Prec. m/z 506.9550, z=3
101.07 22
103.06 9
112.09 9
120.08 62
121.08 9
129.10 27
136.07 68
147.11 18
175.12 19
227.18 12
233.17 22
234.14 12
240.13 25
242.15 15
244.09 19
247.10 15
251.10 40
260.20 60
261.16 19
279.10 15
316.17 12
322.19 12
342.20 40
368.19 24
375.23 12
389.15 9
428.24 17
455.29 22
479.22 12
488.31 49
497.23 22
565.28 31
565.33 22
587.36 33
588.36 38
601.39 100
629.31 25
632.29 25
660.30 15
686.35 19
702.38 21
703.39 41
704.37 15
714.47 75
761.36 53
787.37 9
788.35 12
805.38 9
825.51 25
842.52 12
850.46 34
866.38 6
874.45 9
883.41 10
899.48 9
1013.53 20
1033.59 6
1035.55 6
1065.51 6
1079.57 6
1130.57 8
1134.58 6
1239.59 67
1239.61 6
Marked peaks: 147.11 [y1+ +K], 260.20 [y2+ +I], 375.23 [y3+ +D], 488.31 [y4+ +L], 601.39 [y5+ +L], 714.47 [y6+ +I], 842.52 [y7+ +Q], 805.38 [b6+], 129.10 [y1-H2O+], 825.51 [y7-NH3+], 240.13 [b2-NH3+], 120.08 [b2-H2O++], 368.19 [b3-NH3+], 497.23 [b4-NH3+], 660.30 [b5-NH3+], 787.37 [b6-H2O+], 788.35 [b6-NH3+], 1013.53 [b8-H2O+], 101.07 [a1+], 227.18 [int. IL], 242.15 [int. QI], 136.07 [imm(Y)]
Best candidate: QKQEYQILLDIK (99%)
Precursor mass error: -1.4 ppm
Share of listed intensity explained: 46%
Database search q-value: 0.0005
Order not fixed by the main ion series: Q1-Y5

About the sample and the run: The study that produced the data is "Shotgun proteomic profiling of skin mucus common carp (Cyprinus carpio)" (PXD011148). Sampled organism(s): Cyprinus carpio. Sample details: material: skin mucus; treatment: Ichthyophthirius multifiliis exposure by cohabitation; time: 1 day post-exposure; group: exposed 1 day. The digestion used trypsin. What were the spectra measured on? TripleTOF 5600.